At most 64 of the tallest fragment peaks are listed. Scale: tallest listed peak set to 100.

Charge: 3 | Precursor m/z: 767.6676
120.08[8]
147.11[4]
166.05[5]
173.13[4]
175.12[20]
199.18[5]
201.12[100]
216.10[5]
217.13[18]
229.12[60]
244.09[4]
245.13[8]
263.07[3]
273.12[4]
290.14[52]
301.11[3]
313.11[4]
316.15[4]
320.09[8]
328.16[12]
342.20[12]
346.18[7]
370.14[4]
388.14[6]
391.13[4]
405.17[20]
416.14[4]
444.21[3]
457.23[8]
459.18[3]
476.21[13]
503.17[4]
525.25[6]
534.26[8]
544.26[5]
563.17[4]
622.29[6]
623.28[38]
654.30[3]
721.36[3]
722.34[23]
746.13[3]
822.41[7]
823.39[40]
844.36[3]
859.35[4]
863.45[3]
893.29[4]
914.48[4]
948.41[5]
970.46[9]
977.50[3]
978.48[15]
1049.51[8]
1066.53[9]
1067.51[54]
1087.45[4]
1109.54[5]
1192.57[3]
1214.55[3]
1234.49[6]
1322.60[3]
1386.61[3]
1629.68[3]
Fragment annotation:
  175.12 y(1)
  290.14 y(2)
  405.17 y(3)
  476.21 y(4)
  623.28 y(5)
  722.34 y(6)
  823.39 y(7)
  970.46 y(8)
  1067.51 y(9)
  534.26 y(9)^2+
  1214.55 y(10)
  1629.68 y(15)
  229.12 b(2)
  342.20 b(3)
  457.23 b(4)
  544.26 b(5)
  844.36 b(8)
  1087.45 b(11)
  1234.49 b(12)
  273.12 y(2)-17
  388.14 y(3)-17
  459.18 y(4)-17
  1049.51 y(9)-18
  525.25 y(9)-18^2+
  1322.60 y(12)-64
  654.30 b(6)-18
  201.12 a(2)
  216.10 SQ internal
  217.13 PF-28 internal
  244.09 GDA internal
  245.13 PF internal
  263.07 DM[Oxidation] internal
  301.11 QGD internal
  316.15 IDS internal
  320.09 GDM[Oxidation] internal
  328.16 PFT-18 internal
  346.18 PFT internal
  391.13 AGDM[Oxidation] internal
  444.21 IDSQ internal
  120.08 immonium F
First choice: DIIDSQGDAGDM[Oxidation]PFTVFAN[Deamidated]DR
Match probability: 99%
Modifications: oxidation on M12 and deamidation on N19
Formula: C97H145N25O38S
Theoretical neutral mass: 2299.9903 Da
Error: -4.1 ppm
Cleavages seen: 16 of 20
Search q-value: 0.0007
Protein's organism: Nitrososphaera viennensis
Observed mass: 2299.981 Da
Order taken from the database: D1-I2, G7-D8, A9-D11

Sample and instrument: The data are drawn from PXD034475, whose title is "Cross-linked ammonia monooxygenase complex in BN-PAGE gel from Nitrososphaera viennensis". The material is from Nitrososphaera viennensis EN76. The sample: strain: EN76; material: membrane protein complex (ammonia monooxygenase band); treatment: DSSO cross-linking; medium: freshwater medium with ammonium chloride and pyruvate, continuous culture; extract: DDM membrane extract, BN-PAGE band 7. Enzyme: trypsin. Instrument: Q Exactive HF (fragmentation by HCD).